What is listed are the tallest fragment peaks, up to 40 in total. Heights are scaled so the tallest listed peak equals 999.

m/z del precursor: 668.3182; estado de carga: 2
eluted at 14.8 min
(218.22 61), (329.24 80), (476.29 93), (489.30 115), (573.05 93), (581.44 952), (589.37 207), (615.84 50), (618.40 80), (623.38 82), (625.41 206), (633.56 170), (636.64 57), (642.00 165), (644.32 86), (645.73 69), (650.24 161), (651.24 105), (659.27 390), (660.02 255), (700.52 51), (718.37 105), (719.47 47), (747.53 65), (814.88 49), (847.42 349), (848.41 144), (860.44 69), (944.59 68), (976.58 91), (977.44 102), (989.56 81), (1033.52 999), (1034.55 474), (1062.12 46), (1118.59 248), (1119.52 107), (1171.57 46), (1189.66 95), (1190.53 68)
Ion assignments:
218.22 → y2
329.24 → y3-H2O
476.29 → y4
489.30 → b5
581.44 → y10^2
589.37 → y5
615.84 → y11-H2O^2
618.40 → b6
659.27 → parent-H2O^2
700.52 → y6-H2O
718.37 → y6
747.53 → b7
847.42 → y7
848.41 → y7+i
860.44 → b8
976.58 → y8
989.56 → b9
1033.52 → y9
1034.55 → y9+i
1118.59 → b10
1119.52 → b10+i
1171.57 → b11-H2O
1189.66 → b11
1190.53 → b11+i
Sequence: SSKGEEELEEAK
Confidence in the match: 0.99
Monoisotopic mass: 1334.6202 Da | Precursor error: +1.3 ppm | Intensity explained: 74% | Backbone bonds with an ion: 10 of 11 | Protein match: Ribosomal RNA small subunit methyltransferase G (rsmG, A6QKK0) | Protein positions: 173-184 | Stretches of unproven order: none

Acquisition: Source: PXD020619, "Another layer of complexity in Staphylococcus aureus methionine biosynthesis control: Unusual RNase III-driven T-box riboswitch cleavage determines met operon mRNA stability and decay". The sample originates from Staphylococcus aureus subsp. aureus str. Newman. Experimental condition: strain: Newman; material: cells; medium: chemically defined medium without methionine; treatment: methionine addition after methionine deprivation; dose: 10 mM methionine; time: 240 min after methionine addition; method: Orbitrap Elite, label-free. Protein cleavage by trypsin. Acquired with CID fragmentation. Fragment m/z values are accurate only to about 0.5.